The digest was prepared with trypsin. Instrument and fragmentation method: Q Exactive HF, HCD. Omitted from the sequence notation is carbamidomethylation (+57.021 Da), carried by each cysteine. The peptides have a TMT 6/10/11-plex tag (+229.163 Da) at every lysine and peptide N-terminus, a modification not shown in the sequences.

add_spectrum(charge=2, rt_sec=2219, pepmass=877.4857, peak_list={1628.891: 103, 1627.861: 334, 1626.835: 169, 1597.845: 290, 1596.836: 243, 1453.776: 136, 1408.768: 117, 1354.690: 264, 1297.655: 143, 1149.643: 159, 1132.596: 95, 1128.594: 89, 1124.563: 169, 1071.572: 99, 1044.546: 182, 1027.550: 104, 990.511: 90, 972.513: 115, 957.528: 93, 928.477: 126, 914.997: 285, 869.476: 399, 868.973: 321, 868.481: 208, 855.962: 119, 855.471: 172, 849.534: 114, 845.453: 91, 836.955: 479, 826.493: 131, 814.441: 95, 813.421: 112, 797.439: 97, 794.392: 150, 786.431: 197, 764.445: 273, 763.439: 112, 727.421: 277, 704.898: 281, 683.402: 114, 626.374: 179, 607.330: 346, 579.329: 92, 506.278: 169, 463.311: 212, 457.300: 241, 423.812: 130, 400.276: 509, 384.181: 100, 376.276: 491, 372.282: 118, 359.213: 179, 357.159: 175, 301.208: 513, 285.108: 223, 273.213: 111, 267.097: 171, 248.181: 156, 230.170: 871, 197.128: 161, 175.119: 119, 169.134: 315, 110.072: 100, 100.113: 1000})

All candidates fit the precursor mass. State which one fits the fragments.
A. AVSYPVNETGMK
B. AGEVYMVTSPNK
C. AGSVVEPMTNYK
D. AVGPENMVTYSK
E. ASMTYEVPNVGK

Option D, AVGPENMVTYSK.

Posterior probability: 0.99
Annotated peaks: y1 at 376.276, y2 at 463.311, y3 at 626.374, y4 at 727.421, y5 at 826.493, y6 at 957.528, y7 at 1071.572, y9 at 1297.655, y10 at 1354.690, y11 at 1453.776, b1 at 301.208, b2 at 400.276, b3 at 457.300, b5 at 683.402, b6 at 797.439, b7 at 928.477, b8 at 1027.550, b9 at 1128.594, a1 at 273.213, a2 at 372.282, p-H2O^2 at 868.481, p-NH3^2 at 868.973, tag ion at 230.170, p-NH3^2 isotope at 869.476